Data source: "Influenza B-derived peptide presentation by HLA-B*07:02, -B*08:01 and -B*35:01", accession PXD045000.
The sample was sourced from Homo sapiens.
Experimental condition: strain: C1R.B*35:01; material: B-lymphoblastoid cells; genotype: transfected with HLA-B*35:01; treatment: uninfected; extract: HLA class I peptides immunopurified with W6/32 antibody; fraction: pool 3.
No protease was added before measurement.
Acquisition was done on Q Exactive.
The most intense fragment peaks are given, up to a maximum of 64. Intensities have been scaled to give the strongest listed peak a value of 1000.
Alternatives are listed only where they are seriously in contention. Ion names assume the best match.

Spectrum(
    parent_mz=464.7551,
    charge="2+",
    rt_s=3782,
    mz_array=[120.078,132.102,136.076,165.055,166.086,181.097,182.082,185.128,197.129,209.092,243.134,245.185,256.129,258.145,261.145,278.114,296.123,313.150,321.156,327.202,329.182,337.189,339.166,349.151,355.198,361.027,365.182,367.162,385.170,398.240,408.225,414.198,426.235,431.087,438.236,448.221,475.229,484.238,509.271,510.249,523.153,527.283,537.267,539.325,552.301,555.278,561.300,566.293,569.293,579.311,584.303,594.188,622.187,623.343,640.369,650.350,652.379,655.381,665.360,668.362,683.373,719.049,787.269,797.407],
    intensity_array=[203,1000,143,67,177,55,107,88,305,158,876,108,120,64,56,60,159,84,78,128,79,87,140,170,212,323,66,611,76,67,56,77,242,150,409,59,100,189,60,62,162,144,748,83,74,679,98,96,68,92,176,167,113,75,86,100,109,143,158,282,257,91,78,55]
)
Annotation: y1 +L = 132.102, y2 +E = 261.145, b4 = 385.170, b5 +V = 484.238, b6 +A = 555.278, b7 +L = 668.362, b8 +E = 797.407, y2-H2O = 243.134, b2-H2O = 209.092, b3-H2O = 296.123, b4-H2O = 367.162, b6-H2O = 537.267, b7-H2O = 650.350, a6 = 527.283, a7 = 640.369, internal AL = 185.128, internal PSA = 256.129, internal SAV = 258.145, internal SAVA = 329.182, internal PSAV = 355.198, internal PSAVA = 426.235
ID: EPSAVALEL
Reliability: near certain
Chemical formula: C41H69N9O15
Explained intensity: 53%
Bonds covered: 5 of 8
Source protein: Protein SON (SON, P18583)
Location: 161-169
Observed mass: 927.496 Da
Order taken from the database: E1-A4